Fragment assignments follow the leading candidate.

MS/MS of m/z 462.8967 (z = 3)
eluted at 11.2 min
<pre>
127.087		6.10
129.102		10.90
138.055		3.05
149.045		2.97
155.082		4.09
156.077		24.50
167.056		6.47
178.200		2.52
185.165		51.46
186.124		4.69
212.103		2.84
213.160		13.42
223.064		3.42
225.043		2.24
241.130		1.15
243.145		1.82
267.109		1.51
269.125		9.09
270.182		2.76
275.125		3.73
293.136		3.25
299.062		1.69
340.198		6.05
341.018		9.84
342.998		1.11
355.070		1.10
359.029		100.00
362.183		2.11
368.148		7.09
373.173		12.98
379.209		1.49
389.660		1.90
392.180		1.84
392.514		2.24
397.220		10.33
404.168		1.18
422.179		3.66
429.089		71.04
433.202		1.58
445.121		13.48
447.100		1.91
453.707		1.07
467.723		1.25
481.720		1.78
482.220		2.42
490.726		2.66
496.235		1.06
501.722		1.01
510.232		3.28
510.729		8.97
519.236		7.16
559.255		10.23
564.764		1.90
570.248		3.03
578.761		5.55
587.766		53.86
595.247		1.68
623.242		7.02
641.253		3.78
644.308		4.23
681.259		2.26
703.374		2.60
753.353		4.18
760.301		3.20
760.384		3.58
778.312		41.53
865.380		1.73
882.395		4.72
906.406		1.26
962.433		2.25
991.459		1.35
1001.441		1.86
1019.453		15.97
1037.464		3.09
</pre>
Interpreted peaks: 156.08 -> y1 +H; 293.14 -> y2 +H; 422.18 -> y3 +E; 681.26 -> y6 +GSD; 778.31 -> y7 +P; 389.66 -> y7^2; 906.41 -> y8 +K; 453.71 -> y8^2; 482.22 -> y9^2 +G; 510.73 -> y10^2 +G; 559.26 -> y11^2 +P; 373.17 -> y11^3; 587.77 -> y12^2 +G; 392.18 -> y12^3; 644.31 -> y13^2 +I; 213.16 -> b2 +VI; 270.18 -> b3 +G; 275.13 -> y2-H2O; 404.17 -> y3-H2O; 760.30 -> y7-H2O; 501.72 -> y10-H2O^2; 578.76 -> y12-H2O^2; 185.17 -> a2; 212.10 -> int(GPG); 243.15 -> int(GGK); 269.13 -> int(GPGG); 340.20 -> int(PGGK); 623.24 -> int(PGSDEH); 392.51 -> y12^3+i
ID: VIGPGGKPGSDEHH
How sure: 99%
Modifications: none
Theoretical neutral mass: 1385.6688 Da
Precursor error: -0.4 ppm
Share of listed intensity explained: 46%
Cleavages seen: 11 of 13
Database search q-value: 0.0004
Neutral mass: 1385.668 Da
Order not shown by the fragments: G9-D11

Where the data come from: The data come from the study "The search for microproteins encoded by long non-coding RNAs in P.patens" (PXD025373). The sample was sourced from Physcomitrium patens. Recorded for this sample: material: gametophore; extract: endogenous peptides. Sample preparation did not include digestion with a protease. Acquisition: HCD on Q Exactive HF.